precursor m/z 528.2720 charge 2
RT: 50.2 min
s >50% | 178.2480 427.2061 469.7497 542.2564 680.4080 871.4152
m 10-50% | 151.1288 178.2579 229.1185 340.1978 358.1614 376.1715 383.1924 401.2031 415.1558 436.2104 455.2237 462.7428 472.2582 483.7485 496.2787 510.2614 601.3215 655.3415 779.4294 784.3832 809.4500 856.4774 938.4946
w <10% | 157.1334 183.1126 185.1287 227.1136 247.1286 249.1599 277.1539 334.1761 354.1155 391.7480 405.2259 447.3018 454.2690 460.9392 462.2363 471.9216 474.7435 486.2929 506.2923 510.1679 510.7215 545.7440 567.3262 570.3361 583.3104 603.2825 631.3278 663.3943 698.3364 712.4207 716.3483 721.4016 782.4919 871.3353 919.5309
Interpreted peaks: y2 (227.11) | y3 (340.20) | y4 (455.22) | y5 (542.26) | y6 (655.34) | y7 (784.38) | y8 (871.42) | y8++ (436.21) | b2 (185.13) | b4 (401.20) | b6 (601.32) | b7 (716.35) | b9++ (483.75) | y8-H2O++ (427.21) | b4-H2O (383.19) | b5-H2O (496.28) | b6-H2O (583.31) | b7-H2O (698.34) | b9-H2O++ (474.74) | a2 (157.13) | int. DL (229.12)
First choice: ALSELSDLHA 99%
Elemental formula: C45H74N12O17
Monoisotopic mass: 1054.5295 Da
Precursor error: -0.0 ppm
Bonds covered: 8 of 9
Protein's organism: Bos taurus
Precursor neutral mass: 1054.529 Da
Order not shown by the fragments: A1-L2
Further peaks fit a co-eluting peptide: RLPEAIEEV, charge 2, m/z 528.29; its peaks: y2 (247.13) | y3 (376.17) | b5 (567.33) | b6 (680.41) | b7 (809.45) | b8 (938.49)

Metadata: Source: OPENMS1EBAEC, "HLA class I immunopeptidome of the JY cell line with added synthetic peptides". Sampled organism(s): Homo sapiens. The sample: strain: JY cell line. Undigested sample; no protease applied. Peptide fragmentation: CID.